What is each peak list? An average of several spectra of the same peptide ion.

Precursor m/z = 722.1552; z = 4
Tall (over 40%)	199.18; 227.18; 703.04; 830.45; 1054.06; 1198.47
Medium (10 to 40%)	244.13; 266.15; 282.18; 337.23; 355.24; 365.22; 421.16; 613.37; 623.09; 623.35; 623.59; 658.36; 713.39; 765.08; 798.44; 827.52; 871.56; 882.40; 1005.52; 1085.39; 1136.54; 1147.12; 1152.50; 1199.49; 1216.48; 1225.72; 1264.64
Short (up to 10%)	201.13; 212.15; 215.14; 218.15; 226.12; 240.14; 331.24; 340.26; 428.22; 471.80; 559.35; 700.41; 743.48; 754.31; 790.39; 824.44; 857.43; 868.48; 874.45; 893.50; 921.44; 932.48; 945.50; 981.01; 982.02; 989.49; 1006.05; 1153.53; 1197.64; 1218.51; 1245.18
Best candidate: ALPLPVSVPSHCALM[Oxidation]KPAADKLAVELAK
Confidence: 0.85
PTMs: oxidation on M15
Molecular formula: C130H221N33O36S2
Calculated mass: 2884.5918 Da
Explained intensity: 12%
Backbone bonds with an ion: 8 of 27
Source protein: Malonyl CoA-acyl carrier protein transacylase (fabD, P0AAI9)
Location: 191-218
Order not shown by the fragments: A1-P3, L4-P5, V6-K16, P17-D20, L22-A23, V24-E25, A27-K28
Peak labels:
201.13: y2-NH3
218.15: y2
282.18: b3
331.24: y3
559.35: y5
613.37: y12 2+
743.48: y7
871.56: y8
1197.64: y23 2+
1225.72: y12

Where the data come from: Origin (species): Escherichia coli. Fragmentation was carried out by HCD.